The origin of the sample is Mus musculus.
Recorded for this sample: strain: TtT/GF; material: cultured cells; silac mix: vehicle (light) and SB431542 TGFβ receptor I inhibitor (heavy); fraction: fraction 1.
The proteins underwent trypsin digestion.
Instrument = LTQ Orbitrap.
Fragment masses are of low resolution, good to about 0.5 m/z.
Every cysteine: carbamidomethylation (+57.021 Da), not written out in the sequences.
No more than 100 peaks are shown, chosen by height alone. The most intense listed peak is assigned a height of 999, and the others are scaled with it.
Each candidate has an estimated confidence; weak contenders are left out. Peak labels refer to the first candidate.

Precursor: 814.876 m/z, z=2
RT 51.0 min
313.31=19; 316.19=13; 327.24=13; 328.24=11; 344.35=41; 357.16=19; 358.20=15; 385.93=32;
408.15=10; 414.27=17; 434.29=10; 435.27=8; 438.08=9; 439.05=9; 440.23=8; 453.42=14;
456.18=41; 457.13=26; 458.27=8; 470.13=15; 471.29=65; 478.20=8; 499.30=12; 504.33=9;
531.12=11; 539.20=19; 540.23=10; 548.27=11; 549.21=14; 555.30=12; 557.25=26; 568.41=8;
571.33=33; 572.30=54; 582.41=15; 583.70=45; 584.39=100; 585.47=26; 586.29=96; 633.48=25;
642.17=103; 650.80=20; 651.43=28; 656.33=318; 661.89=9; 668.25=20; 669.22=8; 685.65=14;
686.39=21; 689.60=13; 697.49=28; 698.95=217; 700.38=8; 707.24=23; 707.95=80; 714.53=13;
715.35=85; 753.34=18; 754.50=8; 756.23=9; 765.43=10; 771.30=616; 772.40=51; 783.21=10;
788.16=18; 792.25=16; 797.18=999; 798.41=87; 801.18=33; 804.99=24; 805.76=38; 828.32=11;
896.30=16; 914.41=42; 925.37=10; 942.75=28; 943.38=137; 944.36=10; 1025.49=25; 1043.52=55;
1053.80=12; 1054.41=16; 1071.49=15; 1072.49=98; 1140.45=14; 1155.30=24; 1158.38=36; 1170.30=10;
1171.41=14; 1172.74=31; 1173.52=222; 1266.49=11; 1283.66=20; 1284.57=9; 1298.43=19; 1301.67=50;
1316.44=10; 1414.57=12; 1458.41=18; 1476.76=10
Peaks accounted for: 471.29 is y4 | 586.29 is y5 | 715.35 is y6 | 943.38 is y8 | 1072.49 is y9 | 1173.52 is y10 | 1301.67 is y11 | 651.43 is y11++ | 707.95 is y12++ | 456.18 is b4 | 557.25 is b5 | 686.39 is b6 | 914.41 is b8 | 1043.52 is b9 | 1283.66 is y11-H2O | 642.17 is y11-H2O++ | 698.95 is y12-H2O++ | 1025.49 is b9-H2O | 944.36 is y8 M+1
Proposed peptide: VDIQTEDLEDGTCK[Label:13C(6)] (99%)
Mods: a heavy SILAC label on K14
Theoretical neutral mass: 1627.7343 Da
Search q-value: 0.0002
Source protein: Filamin-B (Flnb, Q80X90)
Position in protein: 2045-2058
Organism: Mus musculus
Precursor neutral mass: 1627.737 Da
Order not fixed by the main ion series: V1-D2, D7-L8, G11-K14